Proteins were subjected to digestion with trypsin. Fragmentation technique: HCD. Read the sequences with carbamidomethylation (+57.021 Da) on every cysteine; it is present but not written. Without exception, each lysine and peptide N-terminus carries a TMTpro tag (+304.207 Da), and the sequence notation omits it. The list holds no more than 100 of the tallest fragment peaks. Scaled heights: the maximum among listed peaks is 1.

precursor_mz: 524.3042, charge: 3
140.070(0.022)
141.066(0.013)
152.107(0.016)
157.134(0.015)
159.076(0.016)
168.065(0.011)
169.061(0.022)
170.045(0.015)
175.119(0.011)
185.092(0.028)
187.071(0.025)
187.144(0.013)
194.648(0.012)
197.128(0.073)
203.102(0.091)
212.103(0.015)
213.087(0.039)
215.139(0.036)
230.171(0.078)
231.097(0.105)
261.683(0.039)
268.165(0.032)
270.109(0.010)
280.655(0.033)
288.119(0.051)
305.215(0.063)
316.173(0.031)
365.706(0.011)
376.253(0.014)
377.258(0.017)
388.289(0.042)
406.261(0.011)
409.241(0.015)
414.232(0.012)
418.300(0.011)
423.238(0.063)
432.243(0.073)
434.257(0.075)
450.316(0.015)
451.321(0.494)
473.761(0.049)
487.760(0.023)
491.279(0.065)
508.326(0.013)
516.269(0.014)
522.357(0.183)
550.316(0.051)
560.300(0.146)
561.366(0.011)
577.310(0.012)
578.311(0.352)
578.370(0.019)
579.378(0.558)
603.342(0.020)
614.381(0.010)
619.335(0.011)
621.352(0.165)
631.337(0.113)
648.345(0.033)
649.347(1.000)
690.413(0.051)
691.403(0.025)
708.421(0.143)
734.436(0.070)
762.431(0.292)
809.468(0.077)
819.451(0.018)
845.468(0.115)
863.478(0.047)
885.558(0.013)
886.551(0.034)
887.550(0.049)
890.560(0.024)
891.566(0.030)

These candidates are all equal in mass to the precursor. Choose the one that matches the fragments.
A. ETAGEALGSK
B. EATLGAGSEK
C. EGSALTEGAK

C, i.e. EGSALTEGAK. Matched b and y fragment ions: 2 for A, 2 for B and 12 for C.

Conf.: 99%
Assignments: 451.321 = y1 | 522.357 = y2 | 261.683 = y2^2 | 579.378 = y3 | 708.421 = y4 | 809.468 = y5 | 434.257 = b1 | 491.279 = b2 | 578.311 = b3 | 649.347 = b4 | 762.431 = b5 | 863.478 = b6 | 561.366 = y3-18 | 690.413 = y4-18 | 560.300 = b3-18 | 631.337 = b4-18 | 845.468 = b6-18 | 406.261 = a1 | 550.316 = a3 | 621.352 = a4 | 734.436 = a5 | 141.066 = internal SA-18 | 159.076 = internal SA | 169.061 = internal EG-18 | 187.071 = internal EG | 187.144 = internal LT-28 | 197.128 = internal LT-18 | 203.102 = internal TE-28 | 213.087 = internal TE-18 | 215.139 = internal LT | 231.097 = internal TE | 270.109 = internal TEG-18 | 288.119 = internal TEG | 305.215 = tag ion